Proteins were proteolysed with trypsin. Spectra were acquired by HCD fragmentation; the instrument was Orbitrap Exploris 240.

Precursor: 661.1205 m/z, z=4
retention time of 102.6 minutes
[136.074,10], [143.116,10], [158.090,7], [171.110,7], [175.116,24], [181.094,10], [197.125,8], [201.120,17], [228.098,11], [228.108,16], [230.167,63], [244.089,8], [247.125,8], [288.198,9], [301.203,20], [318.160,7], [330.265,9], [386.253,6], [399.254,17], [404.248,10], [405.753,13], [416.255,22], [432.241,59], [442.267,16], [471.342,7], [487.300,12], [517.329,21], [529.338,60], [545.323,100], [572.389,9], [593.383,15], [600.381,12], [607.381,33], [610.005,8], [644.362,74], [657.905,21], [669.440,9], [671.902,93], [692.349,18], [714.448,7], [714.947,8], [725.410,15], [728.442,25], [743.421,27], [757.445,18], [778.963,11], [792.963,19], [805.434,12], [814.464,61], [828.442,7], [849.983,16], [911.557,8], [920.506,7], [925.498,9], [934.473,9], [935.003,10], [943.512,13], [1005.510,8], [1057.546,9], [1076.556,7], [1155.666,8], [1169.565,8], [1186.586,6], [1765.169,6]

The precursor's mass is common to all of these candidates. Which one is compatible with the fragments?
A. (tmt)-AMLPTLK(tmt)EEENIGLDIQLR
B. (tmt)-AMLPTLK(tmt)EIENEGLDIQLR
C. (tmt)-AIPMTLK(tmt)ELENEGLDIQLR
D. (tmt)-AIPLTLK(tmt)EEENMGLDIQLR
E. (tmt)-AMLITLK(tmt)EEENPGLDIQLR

Best fit: B
b and y ions matched: 13 for A, 19 for B, 17 for C, 9 for D and 10 for E.

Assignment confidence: 99%
Ion assignments:
- 175.116: y1
- 288.198: y2
- 416.255: y3
- 529.338: y4
- 644.362: y5
- 757.445: y6
- 814.464: y7
- 943.512: y8
- 1057.546: y9
- 1186.586: y10
- 301.203: b1
- 432.241: b2
- 545.323: b3
- 743.421: b5
- 607.381: b7(2+)
- 671.902: b8(2+)
- 728.442: b9(2+)
- 792.963: b10(2+)
- 849.983: b11(2+)
- 158.090: y1-17
- 925.498: y8-18
- 1169.565: y10-17
- 725.410: b5-18
- 404.248: a2
- 517.329: a3
- 143.116: GL-28 internal
- 171.110: GL internal
- 244.089: EN internal
- 471.342: LK(tmt) internal
- 487.300: K(tmt)E internal
- 572.389: TLK(tmt) internal
- 600.381: LK(tmt)E internal
- 669.440: PTLK(tmt) internal
- 911.557: PTLK(tmt)EI internal
- 230.167: intact tag